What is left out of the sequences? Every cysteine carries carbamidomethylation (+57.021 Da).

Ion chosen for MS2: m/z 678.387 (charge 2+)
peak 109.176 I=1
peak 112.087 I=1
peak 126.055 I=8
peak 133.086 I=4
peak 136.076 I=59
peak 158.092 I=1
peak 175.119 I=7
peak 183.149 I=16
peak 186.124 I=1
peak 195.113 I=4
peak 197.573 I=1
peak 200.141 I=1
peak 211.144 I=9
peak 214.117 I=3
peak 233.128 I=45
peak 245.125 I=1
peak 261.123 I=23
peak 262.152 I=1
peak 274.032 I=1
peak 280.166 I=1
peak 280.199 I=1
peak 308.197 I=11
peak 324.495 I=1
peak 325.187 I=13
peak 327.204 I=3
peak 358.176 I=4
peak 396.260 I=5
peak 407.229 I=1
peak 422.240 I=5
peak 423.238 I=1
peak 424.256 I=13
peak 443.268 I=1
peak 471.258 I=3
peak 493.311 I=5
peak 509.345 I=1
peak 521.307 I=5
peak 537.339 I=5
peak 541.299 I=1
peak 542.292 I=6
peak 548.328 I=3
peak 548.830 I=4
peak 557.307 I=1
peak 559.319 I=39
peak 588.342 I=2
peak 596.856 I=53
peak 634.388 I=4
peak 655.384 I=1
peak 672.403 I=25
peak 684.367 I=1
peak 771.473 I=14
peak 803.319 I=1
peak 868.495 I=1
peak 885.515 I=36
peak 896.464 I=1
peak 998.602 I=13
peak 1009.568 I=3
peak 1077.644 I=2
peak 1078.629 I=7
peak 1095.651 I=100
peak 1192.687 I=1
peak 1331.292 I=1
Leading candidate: YPPINVLPSLSR (high, 99%)
Modified residues: none | Chemical formula: C63H102N16O17 | Calculated mass: 1354.7609 Da | Precursor neutral mass: 1354.759 Da | Stretches of unproven order: P8-L10
Interpreted peaks: imm(R-17) 112.09 | imm(Y) 136.08 | y1-17 158.09 | y1 175.12 | PI-28 internal 183.15 | NV-28 internal 186.12 | PP internal 195.11 | PI internal 211.14 | NV internal 214.12 | a2 233.13 | y2-17 245.13 | b2 261.12 | y2 262.15 | PPI internal 308.20 | PIN internal 325.19 | INV internal 327.20 | b3 358.18 | PPIN internal 422.24 | PINV internal 424.26 | a4 443.27 | b4 471.26 | PPINV internal 521.31 | PINVL internal 537.34 | y5-17 542.29 | y10^2 548.33 | y10^2 13C 548.83 | y5 559.32 | y11-17^2 588.34 | y11^2 596.86 | PPINVL internal 634.39 | y6-17 655.38 | y6 672.40 | b6 684.37 | y7 771.47 | y8-17 868.50 | y8 885.52 | y9 998.60 | y10-18 1077.64 | y10-17 1078.63 | y10 1095.65

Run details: The sample was obtained from Homo sapiens. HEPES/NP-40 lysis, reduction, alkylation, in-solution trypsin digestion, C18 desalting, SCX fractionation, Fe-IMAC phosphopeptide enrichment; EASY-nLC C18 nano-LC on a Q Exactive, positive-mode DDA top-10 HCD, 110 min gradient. Sample conditions: material: primary macrophages; treatment: influenza A virus infection (H3N2 Udorn); time: 6 h; extract: phosphopeptide enrichment (iron affinity); method: Q Exactive positive DDA top10 HCD, 110 min gradient. The method of fragmentation was HCD.